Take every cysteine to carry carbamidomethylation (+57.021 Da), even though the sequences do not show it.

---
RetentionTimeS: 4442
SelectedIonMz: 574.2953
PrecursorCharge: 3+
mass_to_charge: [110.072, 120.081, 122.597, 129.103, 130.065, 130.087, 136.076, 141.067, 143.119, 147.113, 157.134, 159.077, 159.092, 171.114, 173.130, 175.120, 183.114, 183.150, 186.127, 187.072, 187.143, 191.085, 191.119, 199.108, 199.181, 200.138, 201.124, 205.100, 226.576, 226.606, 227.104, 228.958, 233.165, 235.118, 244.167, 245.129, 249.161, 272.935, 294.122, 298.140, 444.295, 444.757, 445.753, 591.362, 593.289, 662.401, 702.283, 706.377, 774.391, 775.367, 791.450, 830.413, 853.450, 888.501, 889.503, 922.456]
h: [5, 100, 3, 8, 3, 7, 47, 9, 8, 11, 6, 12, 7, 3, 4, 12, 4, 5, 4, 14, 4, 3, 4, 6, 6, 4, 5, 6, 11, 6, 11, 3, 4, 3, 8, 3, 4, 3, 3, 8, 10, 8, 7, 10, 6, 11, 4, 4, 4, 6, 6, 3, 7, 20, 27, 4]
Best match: GESMDSLLPEAFAVVR (0.90)
Elemental formula: C75H121N19O25S | Monoisotopic mass: 1719.8502 Da | Precursor mass error: +8.1 ppm | Measured neutral mass: 1719.864 Da | Stretches of unproven order: G1-E2, S3-L8, A13-V15
Explained peaks:
y1	175.120
y4	444.295
y5	591.362
y6	662.401
y7	791.450
y8	888.501
y8(2+)	444.757
b2	187.072
b7-H2O	702.283
a2	159.077
int. AV-CO	143.119
int. AV	171.114
int. SL-CO	173.130
int. SL-H2O	183.114
int. PE-CO	199.108
int. SL	201.124
int. PE	227.104
int. PEA	298.140
immonium F	120.081

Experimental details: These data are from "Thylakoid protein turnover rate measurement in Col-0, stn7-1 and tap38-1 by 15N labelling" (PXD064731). This sample is of Arabidopsis thaliana origin. Sample details: strain: Col-0; genotype: wild type; treatment: 15N metabolic labelling. Protease: trypsin. The instrument was Orbitrap Exploris 240, and the fragmentation method was HCD.